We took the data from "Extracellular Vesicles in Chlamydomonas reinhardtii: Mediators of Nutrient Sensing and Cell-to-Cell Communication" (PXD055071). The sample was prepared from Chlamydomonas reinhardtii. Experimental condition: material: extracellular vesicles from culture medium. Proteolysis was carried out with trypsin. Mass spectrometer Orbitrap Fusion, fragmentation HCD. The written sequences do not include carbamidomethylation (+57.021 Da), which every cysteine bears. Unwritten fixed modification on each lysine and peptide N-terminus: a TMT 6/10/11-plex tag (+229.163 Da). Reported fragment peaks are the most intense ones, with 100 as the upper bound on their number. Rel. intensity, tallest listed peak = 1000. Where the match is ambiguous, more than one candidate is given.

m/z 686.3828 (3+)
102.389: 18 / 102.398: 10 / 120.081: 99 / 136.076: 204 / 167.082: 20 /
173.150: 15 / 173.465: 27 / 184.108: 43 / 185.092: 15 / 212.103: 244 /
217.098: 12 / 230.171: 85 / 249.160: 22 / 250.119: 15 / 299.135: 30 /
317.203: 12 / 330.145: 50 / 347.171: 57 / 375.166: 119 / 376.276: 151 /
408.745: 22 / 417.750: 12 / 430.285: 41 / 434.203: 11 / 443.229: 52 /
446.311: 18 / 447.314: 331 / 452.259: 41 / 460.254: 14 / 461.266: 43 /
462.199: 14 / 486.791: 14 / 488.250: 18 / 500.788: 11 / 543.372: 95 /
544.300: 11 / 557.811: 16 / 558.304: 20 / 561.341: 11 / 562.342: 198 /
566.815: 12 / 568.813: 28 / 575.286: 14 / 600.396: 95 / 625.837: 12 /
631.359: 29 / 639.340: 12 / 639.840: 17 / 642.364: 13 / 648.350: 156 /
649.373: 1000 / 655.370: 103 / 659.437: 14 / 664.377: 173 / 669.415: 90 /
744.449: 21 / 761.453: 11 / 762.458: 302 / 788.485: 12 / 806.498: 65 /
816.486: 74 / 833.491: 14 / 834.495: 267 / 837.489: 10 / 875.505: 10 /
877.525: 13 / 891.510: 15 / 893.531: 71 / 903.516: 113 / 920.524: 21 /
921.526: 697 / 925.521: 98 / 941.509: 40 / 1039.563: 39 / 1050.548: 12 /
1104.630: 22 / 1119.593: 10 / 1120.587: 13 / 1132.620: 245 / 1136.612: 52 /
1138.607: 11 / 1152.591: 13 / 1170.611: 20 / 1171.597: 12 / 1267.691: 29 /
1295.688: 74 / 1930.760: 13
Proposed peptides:
* SLLGSFSPNYISDAK (0.99)
Modified residues: only the fixed ones; Elemental formula: C88[13C]8H151N19[15N]2O28; Monoisotopic mass: 2056.1247 Da; Precursor error: +0.9 ppm; Matched intensity: 80%; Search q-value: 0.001; Measured neutral mass: 2056.127 Da; Order taken from the database: S5-F6
Fragment annotation:
120.081 immonium F
136.076 immonium Y
167.082 internal-SP-H2O
184.108 internal-PN-CO
185.092 internal-SP
212.103 internal-PN
230.171 tag ion
299.135 internal-SPN
317.203 b1+
375.166 internal-PNY
376.276 y1+
430.285 b2+
447.314 y2+
462.199 internal-SPNY
488.250 internal-PNYI
543.372 b3+
562.342 y3+
568.813 y8++
575.286 internal-PNYIS
600.396 b4+
631.359 y4-H2O+
649.373 y4+
669.415 b5-H2O+
744.449 y5-H2O+
762.458 y5+
806.498 a6+
816.486 b6-H2O+
834.495 b6+
893.531 a7+
903.516 b7-H2O+
921.526 b7+
925.521 y6+
1039.563 y7+
1104.630 a9+
1119.593 y8-NH3+
1120.587 y8-NH3+ M+1
1132.620 b9+
1136.612 y8+
1267.691 a10+
1295.688 b10+